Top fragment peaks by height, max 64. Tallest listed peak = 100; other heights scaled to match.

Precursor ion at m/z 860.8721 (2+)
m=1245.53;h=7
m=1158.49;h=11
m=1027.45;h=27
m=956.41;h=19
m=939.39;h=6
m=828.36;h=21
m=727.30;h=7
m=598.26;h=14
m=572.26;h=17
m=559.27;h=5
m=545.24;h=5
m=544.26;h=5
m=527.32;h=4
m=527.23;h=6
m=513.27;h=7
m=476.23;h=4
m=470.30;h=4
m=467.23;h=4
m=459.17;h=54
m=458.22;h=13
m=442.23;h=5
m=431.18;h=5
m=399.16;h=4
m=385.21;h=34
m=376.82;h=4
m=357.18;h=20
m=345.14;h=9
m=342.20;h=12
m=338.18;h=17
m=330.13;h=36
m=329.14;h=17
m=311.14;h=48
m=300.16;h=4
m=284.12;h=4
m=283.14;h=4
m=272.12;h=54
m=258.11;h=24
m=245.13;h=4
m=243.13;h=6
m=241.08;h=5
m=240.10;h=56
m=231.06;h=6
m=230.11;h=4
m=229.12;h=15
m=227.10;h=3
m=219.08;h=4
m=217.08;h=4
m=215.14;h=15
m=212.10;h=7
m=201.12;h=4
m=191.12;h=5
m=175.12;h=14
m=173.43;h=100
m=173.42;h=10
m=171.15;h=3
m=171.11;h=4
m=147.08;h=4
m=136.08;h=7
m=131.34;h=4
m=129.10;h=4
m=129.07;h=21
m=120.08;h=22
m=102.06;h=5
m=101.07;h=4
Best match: EQAFSMAQTEMEYR
Confidence: confident, 99%
Elemental formula: C72H109N19O26S2 | Monoisotopic mass: 1719.7233 Da | Intensity explained: 39% | Bond coverage: 12 of 13 | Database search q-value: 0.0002 | Protein match: Mitochondrial import inner membrane translocase subunit TIM10 (TIM10, Q9ZW33) | Protein positions: 12-25 | Protein's organism: Arabidopsis thaliana | Measured neutral mass: 1719.730 Da | Order taken from the database: E1-Q2
Peak annotations: y1 +R 175.12, y2 +Y 338.18, y3 +E 467.23, y4 +M 598.26, y5 +E 727.30, y6 +T 828.36, y7 +Q 956.41, y8 +A 1027.45, y9 +M 1158.49, y10 +S 1245.53, b2 +EQ 258.11, b3 +A 329.14, y7-NH3 939.39, b2-H2O 240.10, b2-NH3 241.08, b3-H2O 311.14, b5-H2O 545.24, a1 102.06, a2 230.11, imm. Q 101.07, imm. F 120.08, imm. Y 136.08

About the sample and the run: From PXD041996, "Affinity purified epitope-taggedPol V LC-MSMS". Sample from Arabidopsis thaliana. Sample details: strain: T87 cell line; material: cultured cells; genotype: stably expressing 3xFLAG-10xHis-NRPE1 and GFP; extract: anti-FLAG affinity purified Pol V complex; medium: JPL3 medium. The digestion used trypsin. Instrument = Q Exactive; fragmentation = HCD.